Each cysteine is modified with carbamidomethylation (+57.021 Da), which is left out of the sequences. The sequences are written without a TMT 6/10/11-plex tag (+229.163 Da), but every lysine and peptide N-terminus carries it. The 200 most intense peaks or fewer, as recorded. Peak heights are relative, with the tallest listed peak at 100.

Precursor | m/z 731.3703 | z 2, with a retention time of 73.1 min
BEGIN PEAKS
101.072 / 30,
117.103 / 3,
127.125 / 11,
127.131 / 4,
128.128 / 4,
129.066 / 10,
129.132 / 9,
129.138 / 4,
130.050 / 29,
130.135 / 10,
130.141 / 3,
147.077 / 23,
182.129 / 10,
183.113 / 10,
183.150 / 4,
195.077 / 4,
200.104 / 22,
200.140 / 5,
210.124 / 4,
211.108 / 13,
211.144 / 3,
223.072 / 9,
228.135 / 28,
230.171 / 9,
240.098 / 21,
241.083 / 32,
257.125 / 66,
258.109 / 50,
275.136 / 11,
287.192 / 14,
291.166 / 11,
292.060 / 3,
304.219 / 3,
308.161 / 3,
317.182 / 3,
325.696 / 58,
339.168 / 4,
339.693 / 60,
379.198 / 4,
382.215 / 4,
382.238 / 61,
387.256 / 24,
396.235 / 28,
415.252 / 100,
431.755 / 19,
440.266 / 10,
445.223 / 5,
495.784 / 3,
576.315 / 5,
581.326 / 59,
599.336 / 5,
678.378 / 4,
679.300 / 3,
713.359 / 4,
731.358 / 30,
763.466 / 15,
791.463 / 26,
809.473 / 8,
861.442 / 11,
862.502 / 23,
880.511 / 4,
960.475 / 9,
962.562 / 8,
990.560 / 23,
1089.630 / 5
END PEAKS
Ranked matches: {"GQPS[Phospho]PLAQVQQ": 0.99}
Molecular formula: C57[13C]4H102N16[15N]O22P; Calculated monoisotopic mass: 1460.7227 Da; Precursor mass error: +2.3 ppm; Backbone bonds with an ion: 6 of 10; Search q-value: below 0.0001; Protein: Mitogen-activated protein kinase 8 (Mapk8, Q91Y86); Species: Mus musculus
Ion assignments:
- y1, 147.077
- y2, 275.136
- b1, 287.192
- b2, 415.252
- b4, 679.300
- b7, 960.475
- y1-H2O, 129.066
- y2-H2O, 257.125
- y2-NH3, 258.109
- b4-H3PO4, 581.326
- b5-H3PO4, 678.378
- b6-H3PO4, 791.463
- b7-H3PO4, 862.502
- b8-H3PO4, 990.560
- b9-H3PO4, 1089.630
- a2, 387.256
- imm. Q, 101.072
- whole tag, 230.171
- reporter, 127.125
- reporter, 127.131
- reporter, 128.128
- reporter, 129.132
- reporter, 129.138
- reporter, 130.135
- reporter, 130.141

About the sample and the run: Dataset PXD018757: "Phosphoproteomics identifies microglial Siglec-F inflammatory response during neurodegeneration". This sample is of Mus musculus origin. The sample: method: TMT labelled, phosphopeptide enrichment, LC-MS/MS. enzyme=trypsin. Fragmentation type: HCD.